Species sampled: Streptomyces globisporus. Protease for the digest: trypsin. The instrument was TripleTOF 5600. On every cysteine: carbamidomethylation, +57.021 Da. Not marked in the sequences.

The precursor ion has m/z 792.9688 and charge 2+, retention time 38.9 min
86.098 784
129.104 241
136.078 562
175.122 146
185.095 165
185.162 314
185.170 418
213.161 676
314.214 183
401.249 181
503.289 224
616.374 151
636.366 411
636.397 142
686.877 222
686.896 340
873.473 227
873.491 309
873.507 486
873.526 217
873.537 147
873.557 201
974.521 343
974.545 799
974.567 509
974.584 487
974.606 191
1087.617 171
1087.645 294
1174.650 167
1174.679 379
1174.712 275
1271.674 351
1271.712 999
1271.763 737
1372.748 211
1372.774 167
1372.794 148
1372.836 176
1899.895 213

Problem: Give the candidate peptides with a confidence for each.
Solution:
1. IVTPSLTGSLLAGVTR, very high, 99%

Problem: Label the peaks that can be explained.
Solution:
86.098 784 immonium L/I
129.104 241 ?
136.078 562 ?
175.122 146 y1
185.095 165 ?
185.162 314 a2
185.170 418 ?
213.161 676 b2
314.214 183 ?
401.249 181 ?
503.289 224 y5
616.374 151 y6
636.366 411 y13++
636.397 142 ?
686.877 222 ?
686.896 340 y14++
873.473 227 ?
873.491 309 ?
873.507 486 y9
873.526 217 ?
873.537 147 ?
873.557 201 ?
974.521 343 ?
974.545 799 ?
974.567 509 y10
974.584 487 ?
974.606 191 ?
1087.617 171 ?
1087.645 294 y11
1174.650 167 ?
1174.679 379 y12
1174.712 275 ?
1271.674 351 ?
1271.712 999 y13
1271.763 737 ?
1372.748 211 ?
1372.774 167 y14
1372.794 148 ?
1372.836 176 ?
1899.895 213 ?

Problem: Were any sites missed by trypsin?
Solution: No missed sites.

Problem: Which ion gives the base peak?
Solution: m/z 1271.712 is y13: the last 13 residues (PSLTGSLLAGVTR), charge 1+.

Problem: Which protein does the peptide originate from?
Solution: Branched-chain-amino-acid aminotransferase (SGL43_00218, A0ABM9GRA3), residues 257 to 272.